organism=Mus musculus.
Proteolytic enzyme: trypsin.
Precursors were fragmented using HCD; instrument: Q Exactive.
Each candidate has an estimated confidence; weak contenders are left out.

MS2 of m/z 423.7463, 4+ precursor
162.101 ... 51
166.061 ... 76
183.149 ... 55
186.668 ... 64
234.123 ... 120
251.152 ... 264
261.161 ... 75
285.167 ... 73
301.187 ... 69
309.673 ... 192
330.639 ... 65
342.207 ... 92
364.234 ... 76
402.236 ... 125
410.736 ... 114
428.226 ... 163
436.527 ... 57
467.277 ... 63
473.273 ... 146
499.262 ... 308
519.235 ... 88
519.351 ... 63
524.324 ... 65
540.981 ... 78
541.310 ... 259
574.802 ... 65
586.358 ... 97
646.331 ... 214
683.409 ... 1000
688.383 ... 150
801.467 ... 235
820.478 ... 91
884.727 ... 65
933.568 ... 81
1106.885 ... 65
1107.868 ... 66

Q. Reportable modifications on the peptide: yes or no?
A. No modification to report.

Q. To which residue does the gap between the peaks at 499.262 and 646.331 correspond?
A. Observed difference: 147.069. Matching residue: phenylalanine (F). Residue mass: 147.068.

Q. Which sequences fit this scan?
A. AGRVDFILHPLATGPK, probability 99%

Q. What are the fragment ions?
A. 251.152 is int(LH), 261.161 is int(FI), 285.167 is b_3, 301.187 is y_3, 342.207 is y_7²⁺, 364.234 is int(ILH), 402.236 is y_4, 410.736 is y_8²⁺, 428.226 is int(GRVD), 467.277 is y_9²⁺, 473.273 is y_5, 499.262 is b_5, 540.981 is y_15³⁺, 586.358 is y_6, 646.331 is b_6, 683.409 is y_7, 820.478 is y_8

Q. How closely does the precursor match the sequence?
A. Theoretical m/z 423.7452; mass error +2.5 ppm.

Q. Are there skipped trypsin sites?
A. 1, namely after R3.

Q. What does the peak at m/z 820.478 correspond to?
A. m/z 820.478 corresponds to y_8, i.e. the last 8 residues (HPLATGPK), charge 1+.